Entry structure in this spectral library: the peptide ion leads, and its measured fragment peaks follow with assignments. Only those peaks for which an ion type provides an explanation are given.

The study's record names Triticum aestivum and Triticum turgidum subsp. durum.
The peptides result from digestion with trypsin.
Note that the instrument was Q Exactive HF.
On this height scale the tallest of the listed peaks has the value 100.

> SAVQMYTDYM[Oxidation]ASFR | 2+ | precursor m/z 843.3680
101.071	14	imm(Q)
131.081	14	a2
136.075	20	imm(Y)
159.076	30	b2
175.119	13	y1
228.134	39	int VQ
232.111	5	int QM-28
240.134	4	b3-18
258.144	27	b3
260.105	5	int QM
299.170	5	int AVQ
305.157	4	y2-17
322.186	7	y2
362.134	3	int YTD-18
380.143	4	int YTD
386.202	11	b4
392.189	4	y3-17
409.218	8	y3
480.253	15	y4
499.233	3	b5-18
517.247	4	b5
563.292	8	y5-64
627.289	6	y5
705.785	6	y11-18^2
726.354	62	y6-64
790.355	23	y6
905.378	18	y7
942.425	63	y8-64
1006.427	47	y8
1105.490	100	y9-64
1151.478	6	y9-18
1169.491	38	y9
1236.533	88	y10-64
1300.531	40	y10
1428.578	7	y11
1429.593	7	y11 isotope
Estimated confidence: confident

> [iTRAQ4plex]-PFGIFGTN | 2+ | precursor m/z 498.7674
120.080	74	imm(F)
133.060	78	y1
141.065	12	int GT-18
145.109	38	tag ion
159.076	10	int GT
234.106	13	y2
242.159	10	b1
273.117	21	y3-18
420.187	15	y4-18
446.249	91	b3
531.340	70	a4
559.334	100	b4
678.402	23	a5
706.396	28	b5
763.419	31	b6
Estimated confidence: confident

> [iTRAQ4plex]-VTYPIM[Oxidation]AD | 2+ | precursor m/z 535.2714
134.044	10	y1
136.075	4	imm(Y)
145.109	10	tag ion
183.149	2	int PI-28
187.070	2	y2-18
191.084	11	int M[Oxidation]A-28
205.081	11	y2
211.143	3	int PI
216.183	4	a1
219.078	8	int M[Oxidation]A
244.178	6	b1
261.125	1	int YP
288.118	6	y3-64
327.214	5	b2-18
334.103	2	y3-18
345.225	13	b2
352.118	7	y3
358.178	5	int PIM[Oxidation]
480.294	15	a3
490.275	15	b3-18
498.256	2	y5-64
508.287	100	b3
605.339	8	b4
690.427	5	a5
718.423	42	b5
Estimated confidence: confident